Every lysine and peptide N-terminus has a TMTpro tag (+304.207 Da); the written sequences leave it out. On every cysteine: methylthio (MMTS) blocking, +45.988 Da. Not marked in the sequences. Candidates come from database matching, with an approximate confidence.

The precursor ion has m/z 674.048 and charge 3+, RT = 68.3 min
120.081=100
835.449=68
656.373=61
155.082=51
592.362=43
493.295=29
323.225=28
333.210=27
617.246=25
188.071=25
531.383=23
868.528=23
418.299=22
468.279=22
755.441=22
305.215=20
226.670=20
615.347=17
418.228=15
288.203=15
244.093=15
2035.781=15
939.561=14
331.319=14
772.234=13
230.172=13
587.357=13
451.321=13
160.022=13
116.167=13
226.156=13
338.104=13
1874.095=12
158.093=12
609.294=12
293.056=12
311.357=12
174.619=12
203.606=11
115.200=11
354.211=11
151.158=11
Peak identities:
120.081 immonium F
158.093 y1-NH3
244.093 QD internal
288.203 y2
305.215 tag ion
493.295 b2
592.362 b3
656.373 y6
755.441 y7
835.449 b5
868.528 y8
939.561 y9
Suggested sequence: TSVQDVFALVPAAEIR (99%)
PTMs: only the fixed ones
Formula: C85[13C]7H151N21[15N]2O27
Organism: Homo sapiens
Measured neutral mass: 2019.122 Da
Specificity: one end was not made by the enzyme
Residues whose order the peaks leave open: T1-S2, Q4-D5, V6-F7, P11-E14, I15-R16

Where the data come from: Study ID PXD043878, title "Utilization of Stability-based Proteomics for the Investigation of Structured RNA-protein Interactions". The sample was sourced from Homo sapiens. Proteolytic enzyme: trypsin. The instrument in this experiment was Orbitrap Exploris 480; ions were fragmented by HCD.